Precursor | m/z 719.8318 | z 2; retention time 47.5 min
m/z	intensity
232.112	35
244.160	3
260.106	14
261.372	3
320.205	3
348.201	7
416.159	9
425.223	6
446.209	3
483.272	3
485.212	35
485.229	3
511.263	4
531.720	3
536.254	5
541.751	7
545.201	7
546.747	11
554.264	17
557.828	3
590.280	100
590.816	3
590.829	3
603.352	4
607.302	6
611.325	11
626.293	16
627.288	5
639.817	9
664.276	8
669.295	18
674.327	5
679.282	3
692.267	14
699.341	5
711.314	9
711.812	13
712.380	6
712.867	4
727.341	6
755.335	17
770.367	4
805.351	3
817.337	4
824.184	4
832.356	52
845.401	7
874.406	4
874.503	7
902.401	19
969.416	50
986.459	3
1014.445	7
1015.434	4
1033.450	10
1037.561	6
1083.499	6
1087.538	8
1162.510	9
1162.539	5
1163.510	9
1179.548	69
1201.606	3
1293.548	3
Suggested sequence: C[+57.0215]VPIHYDEFMK
Confidence: secure
Next best: nothing close
Elemental formula: C65H95N15O18S2 | Monoisotopic mass: 1437.6421 Da | Precursor error: +4.8 ppm | Observed mass: 1437.649 Da
Identified fragments:
232.112	35	a2
244.160	3	?
260.106	14	b2
261.372	3	?
320.205	3	?
348.201	7	internal PIH
416.159	9	internal HYD
425.223	6	y3
446.209	3	?
483.272	3	?
485.212	35	y7++
485.229	3	?
511.263	4	internal PIHY
531.720	3	?
536.254	5	y4-H2O
541.751	7	y8++
545.201	7	internal HYDE
546.747	11	?
554.264	17	y4
557.828	3	?
590.280	100	y9++
590.816	3	?
590.829	3	?
603.352	4	?
607.302	6	b5
611.325	11	?
626.293	16	internal PIHYD
627.288	5	?
639.817	9	y10++
664.276	8	?
669.295	18	y5
674.327	5	?
679.282	3	?
692.267	14	?
699.341	5	?
711.314	9	precursor-NH3++
711.812	13	precursor-NH3++ isotope
712.380	6	?
712.867	4	?
727.341	6	?
755.335	17	internal PIHYDE
770.367	4	b6
805.351	3	?
817.337	4	?
824.184	4	?
832.356	52	y6
845.401	7	?
874.406	4	?
874.503	7	?
902.401	19	?
969.416	50	y7
986.459	3	?
1014.445	7	b8
1015.434	4	?
1033.450	10	?
1037.561	6	?
1083.499	6	?
1087.538	8	?
1162.510	9	?
1162.539	5	?
1163.510	9	?
1179.548	69	y9
1201.606	3	?
1293.548	3	?

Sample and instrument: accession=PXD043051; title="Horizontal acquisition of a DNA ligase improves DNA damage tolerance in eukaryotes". Sampled organism(s): Adineta vaga. Sample details: material: whole animal soluble protein extract. The digestion used trypsin. The measurements were made on timsTOF Pro.